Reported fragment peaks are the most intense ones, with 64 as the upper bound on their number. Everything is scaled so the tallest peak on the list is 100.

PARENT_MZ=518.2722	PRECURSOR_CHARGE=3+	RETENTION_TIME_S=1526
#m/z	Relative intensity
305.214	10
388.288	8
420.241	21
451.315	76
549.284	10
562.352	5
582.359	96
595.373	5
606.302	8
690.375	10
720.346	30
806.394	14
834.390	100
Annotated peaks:
ion	m/z
y1 +K(+304.21)	451.315
y2 +M	582.359
b1 +(+304.21)-D	420.241
b2 +E	549.284
b3 +G	606.302
b4 +N	720.346
b5 +N	834.390
a5	806.394
cleaved tag	305.214
Hits:
1) (+304.21)-DEGNNHMK(+304.21) | confident
PTMs: a TMTpro tag on the N-terminus and a TMTpro tag on K8 | Precursor error: -0.8 ppm | Intensity explained: 93% | Bond coverage: 7 of 7 | Protein match: Small glutamine-rich tetratricopeptide repeat-containing protein beta (SGTB, Q96EQ0) | Protein's organism: Homo sapiens | Order not fixed by the main ion series: none

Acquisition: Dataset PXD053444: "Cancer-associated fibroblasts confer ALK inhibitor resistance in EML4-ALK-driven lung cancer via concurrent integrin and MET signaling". This sample is of Homo sapiens origin. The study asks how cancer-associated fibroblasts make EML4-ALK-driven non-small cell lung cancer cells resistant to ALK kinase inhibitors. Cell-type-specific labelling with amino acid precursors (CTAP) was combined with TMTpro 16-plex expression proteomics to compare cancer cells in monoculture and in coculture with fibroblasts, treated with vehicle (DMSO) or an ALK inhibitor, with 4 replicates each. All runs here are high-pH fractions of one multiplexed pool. Sample conditions: run type: fraction series; extract: whole proteome (no phospho-enrichment); tmt channels: vehicle (DMSO) or ALK inhibitor (AL1), monoculture or coculture with fibroblasts, 4 replicates each; fraction: 08. The proteins were cleaved with trypsin. The peptides were measured on Q Exactive.